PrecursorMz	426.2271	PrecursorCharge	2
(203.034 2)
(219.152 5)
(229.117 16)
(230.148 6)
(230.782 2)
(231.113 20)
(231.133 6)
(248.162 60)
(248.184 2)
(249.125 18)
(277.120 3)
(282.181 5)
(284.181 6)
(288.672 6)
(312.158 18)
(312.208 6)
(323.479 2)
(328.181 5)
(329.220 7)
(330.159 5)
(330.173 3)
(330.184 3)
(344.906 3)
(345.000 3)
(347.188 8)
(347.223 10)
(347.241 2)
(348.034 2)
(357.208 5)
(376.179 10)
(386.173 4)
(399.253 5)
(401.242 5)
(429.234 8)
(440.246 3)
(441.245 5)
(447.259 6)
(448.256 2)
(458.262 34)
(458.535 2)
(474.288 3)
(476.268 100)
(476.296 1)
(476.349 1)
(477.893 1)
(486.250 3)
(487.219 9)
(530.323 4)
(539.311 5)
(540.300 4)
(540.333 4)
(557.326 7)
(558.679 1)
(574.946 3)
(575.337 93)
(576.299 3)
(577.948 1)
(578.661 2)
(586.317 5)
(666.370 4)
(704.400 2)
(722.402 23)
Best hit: FEVEVTK (0.80); alternatively EFVEVTK (0.10)
The peaks leave doubt about the order of one residue pair.
Neutral mass: 850.440 Da
Assigned peaks, assuming the first:
y2 +TK	248.162
y3 +V	347.223
y4 +E	476.268
y5 +V	575.337
b2 +FE	277.120
b3 +V	376.179
y2-H2O	230.148
y2-NH3	231.133
y3-H2O	329.220
y4-H2O	458.262
y5-H2O	557.326
b4-H2O	487.219
a2	249.125
internal EV	229.117
internal VEVT	429.234

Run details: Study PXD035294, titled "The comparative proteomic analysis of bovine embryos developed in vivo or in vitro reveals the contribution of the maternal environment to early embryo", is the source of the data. Organism(s): Bos taurus. Sample details: material: pool of 4 embryos; time: 4-6 cell stage. Peptides were produced with trypsin as the protease. Spectra were acquired on timsTOF.